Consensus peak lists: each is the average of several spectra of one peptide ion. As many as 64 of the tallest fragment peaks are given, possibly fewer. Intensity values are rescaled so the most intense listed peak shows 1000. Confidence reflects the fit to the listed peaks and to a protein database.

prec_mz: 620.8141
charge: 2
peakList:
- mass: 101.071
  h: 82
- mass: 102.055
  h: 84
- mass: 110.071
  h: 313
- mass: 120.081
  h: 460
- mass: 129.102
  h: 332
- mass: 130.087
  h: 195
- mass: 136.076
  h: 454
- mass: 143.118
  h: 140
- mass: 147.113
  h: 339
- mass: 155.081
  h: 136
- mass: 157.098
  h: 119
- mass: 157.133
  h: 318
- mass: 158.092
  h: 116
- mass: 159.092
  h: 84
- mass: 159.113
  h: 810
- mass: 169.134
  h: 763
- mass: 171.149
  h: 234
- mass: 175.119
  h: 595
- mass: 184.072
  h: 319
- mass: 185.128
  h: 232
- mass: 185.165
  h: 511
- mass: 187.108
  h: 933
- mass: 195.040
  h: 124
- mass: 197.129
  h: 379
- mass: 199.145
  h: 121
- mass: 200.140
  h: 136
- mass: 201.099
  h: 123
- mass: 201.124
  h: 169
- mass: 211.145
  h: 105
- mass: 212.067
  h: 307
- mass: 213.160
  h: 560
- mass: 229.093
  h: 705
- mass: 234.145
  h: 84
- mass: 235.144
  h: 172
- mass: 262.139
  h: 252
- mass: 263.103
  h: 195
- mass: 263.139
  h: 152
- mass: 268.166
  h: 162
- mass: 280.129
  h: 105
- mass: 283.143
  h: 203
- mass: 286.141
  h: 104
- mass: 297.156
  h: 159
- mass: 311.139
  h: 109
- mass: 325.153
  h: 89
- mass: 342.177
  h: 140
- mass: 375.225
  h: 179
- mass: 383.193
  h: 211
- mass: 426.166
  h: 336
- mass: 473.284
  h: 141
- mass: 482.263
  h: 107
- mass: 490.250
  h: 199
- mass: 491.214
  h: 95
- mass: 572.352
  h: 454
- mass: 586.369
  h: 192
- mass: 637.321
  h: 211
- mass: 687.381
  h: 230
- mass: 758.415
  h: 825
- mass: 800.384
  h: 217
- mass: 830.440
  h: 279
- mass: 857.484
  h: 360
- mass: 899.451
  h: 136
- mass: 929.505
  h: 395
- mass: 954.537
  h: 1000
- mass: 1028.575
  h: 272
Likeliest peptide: NNIVYFDLDK
Estimated confidence: very strong, 99%
PTMs: none | Formula: C57H85N13O18 | Calculated monoisotopic mass: 1239.6136 Da | Bonds covered: 8 of 9 | Protein's organism: Escherichia coli | Residues the ladder does not order: none
Explained peaks: 147.11 = y1 +K | 262.14 = y2 +D | 375.23 = y3 +L | 490.25 = y4 +D | 637.32 = y5 +F | 800.38 = y6 +Y | 899.45 = y7 +V | 229.09 = b2 +NN | 342.18 = b3 +I | 129.10 = y1-18 | 130.09 = y1-17 | 212.07 = b2-17 | 325.15 = b3-17 | 201.10 = a2 | 426.17 = int YFD | 491.21 = int FDLD | 120.08 = imm(F) | 136.08 = imm(Y)

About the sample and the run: The sample is from Escherichia coli. The technique used to fragment the peptides was HCD.